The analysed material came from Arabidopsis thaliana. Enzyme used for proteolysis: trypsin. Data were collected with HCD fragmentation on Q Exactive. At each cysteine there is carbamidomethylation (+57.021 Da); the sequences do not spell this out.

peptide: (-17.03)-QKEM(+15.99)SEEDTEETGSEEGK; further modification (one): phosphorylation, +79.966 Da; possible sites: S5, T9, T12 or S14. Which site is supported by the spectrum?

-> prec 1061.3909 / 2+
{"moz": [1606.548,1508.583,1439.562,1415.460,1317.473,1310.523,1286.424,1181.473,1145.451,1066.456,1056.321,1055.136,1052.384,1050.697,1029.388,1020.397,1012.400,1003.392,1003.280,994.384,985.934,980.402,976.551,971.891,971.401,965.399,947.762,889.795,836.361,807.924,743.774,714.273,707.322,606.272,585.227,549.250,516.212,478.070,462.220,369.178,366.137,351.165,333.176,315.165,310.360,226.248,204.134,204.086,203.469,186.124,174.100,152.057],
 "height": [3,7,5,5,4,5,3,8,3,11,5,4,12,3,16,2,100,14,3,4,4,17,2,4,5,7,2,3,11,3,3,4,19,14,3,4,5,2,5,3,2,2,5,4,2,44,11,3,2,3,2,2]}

Localized to S5: (-17.03)-QKEM(+15.99)S(+79.97)EEDTEETGSEEGK. The fragment evidence, y10 at 1066.456, y11 at 1181.473 and y12 at 1310.523, agrees with S5 but not with T9. Placement on S5 fits y7 at 707.322, y8 at 836.361 and y10 at 1066.456; placement on T12 does not. The evidence from y6 at 606.272, y7 at 707.322 and y8 at 836.361 fits S5 and not S14.

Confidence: very high, 99%
Annotation:
y2-18	186.124
y2	204.134
y3-18	315.165
y3	333.176
b3-18	351.165
b3	369.178
y4	462.220
b4	516.212
y5	549.250
b5-98	585.227
y6	606.272
y7	707.322
b6-98	714.273
y8	836.361
y9	965.399
p-98^2+	1012.400
p-64^2+	1029.388
p-18^2+	1052.384
b8	1056.321
y10	1066.456
y11	1181.473
b10	1286.424
y12	1310.523
b11-98	1317.473
b11	1415.460
y13	1439.562
y14-98	1508.583
y14	1606.548